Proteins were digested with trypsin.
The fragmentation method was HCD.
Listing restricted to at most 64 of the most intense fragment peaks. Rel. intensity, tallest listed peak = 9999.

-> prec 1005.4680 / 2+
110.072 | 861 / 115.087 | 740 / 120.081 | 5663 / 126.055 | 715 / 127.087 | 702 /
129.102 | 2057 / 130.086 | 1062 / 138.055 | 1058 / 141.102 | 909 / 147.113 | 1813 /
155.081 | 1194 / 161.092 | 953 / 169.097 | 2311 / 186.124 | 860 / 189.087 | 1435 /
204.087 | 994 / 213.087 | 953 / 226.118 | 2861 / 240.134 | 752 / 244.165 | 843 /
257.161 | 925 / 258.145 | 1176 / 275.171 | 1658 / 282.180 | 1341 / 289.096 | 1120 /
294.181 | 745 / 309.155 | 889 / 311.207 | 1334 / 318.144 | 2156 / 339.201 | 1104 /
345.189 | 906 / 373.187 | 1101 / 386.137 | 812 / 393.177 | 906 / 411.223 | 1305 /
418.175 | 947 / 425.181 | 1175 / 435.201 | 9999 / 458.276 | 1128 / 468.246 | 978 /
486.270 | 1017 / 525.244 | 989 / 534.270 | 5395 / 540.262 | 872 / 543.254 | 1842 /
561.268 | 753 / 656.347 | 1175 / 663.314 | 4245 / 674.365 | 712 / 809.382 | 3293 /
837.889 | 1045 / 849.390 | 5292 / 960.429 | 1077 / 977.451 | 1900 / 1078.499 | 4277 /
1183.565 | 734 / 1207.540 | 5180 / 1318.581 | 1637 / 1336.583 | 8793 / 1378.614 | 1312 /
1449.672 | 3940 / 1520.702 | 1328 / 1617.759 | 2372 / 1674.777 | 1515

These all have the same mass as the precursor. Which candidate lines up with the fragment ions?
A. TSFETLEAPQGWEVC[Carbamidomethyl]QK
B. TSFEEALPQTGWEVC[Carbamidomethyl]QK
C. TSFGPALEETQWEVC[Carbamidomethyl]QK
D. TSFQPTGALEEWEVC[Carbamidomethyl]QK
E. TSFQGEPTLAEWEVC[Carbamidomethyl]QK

C

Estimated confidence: very high
Assigned peaks: [(120.081, "immonium F"), (127.087, "internal GP-CO"), (129.102, "y1-H2O"), (130.086, "y1-NH3"), (141.102, "internal PA-CO"), (147.113, "y1"), (155.081, "internal GP"), (161.092, "a2"), (169.097, "internal PA"), (189.087, "b2"), (226.118, "internal GPA"), (257.161, "y2-H2O"), (258.145, "y2-NH3"), (275.171, "y2"), (282.180, "internal PAL"), (289.096, "internal C[Carbamidomethyl]Q"), (318.144, "b3-H2O"), (339.201, "internal GPAL"), (373.187, "internal FGPA"), (393.177, "b4"), (411.223, "internal PALE"), (418.175, "y3-NH3"), (435.201, "y3"), (534.270, "y4"), (540.262, "internal PALEE"), (543.254, "b6-H2O"), (561.268, "b6"), (663.314, "y5"), (809.382, "y13++"), (837.889, "y14++"), (849.390, "y6"), (960.429, "y7-NH3"), (977.451, "y7"), (1078.499, "y8"), (1207.540, "y9"), (1318.581, "y10-H2O"), (1336.583, "y10"), (1449.672, "y11"), (1520.702, "y12"), (1617.759, "y13"), (1674.777, "y14")]